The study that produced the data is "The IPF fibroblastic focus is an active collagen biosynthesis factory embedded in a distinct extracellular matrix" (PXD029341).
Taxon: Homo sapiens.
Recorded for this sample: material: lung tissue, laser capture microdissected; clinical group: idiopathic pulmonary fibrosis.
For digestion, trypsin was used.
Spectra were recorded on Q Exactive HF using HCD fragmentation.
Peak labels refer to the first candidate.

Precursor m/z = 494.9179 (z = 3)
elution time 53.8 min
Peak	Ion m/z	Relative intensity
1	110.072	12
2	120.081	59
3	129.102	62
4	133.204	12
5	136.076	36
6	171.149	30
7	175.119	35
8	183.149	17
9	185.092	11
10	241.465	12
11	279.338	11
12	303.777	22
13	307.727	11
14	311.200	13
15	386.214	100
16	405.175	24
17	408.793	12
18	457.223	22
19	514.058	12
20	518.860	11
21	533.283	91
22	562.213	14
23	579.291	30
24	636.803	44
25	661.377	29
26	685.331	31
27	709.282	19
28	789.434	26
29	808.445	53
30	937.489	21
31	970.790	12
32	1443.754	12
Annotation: y1 (175.119); y3 (386.214); y4 (533.283); y5 (661.377); y6 (808.445); y7 (937.489); y9(2+) (579.291); y10(2+) (636.803); y11(2+) (685.331); y11(3+) (457.223); a2 (183.149); int. PDGYE (562.213); int. PDGYEF (709.282); immonium F (120.081); immonium Y (136.076)
Interpretation: LPDGYEFKFPNR 99%
Chemical formula: C70H99N17O19; Theoretical neutral mass: 1481.7303 Da; Precursor mass error: +1.0 ppm; Bond coverage: 9 of 11; Protein: Galectin-1 (LGALS1, P09382); Protein positions: 101-112; Organism: Homo sapiens; Observed mass: 1481.732 Da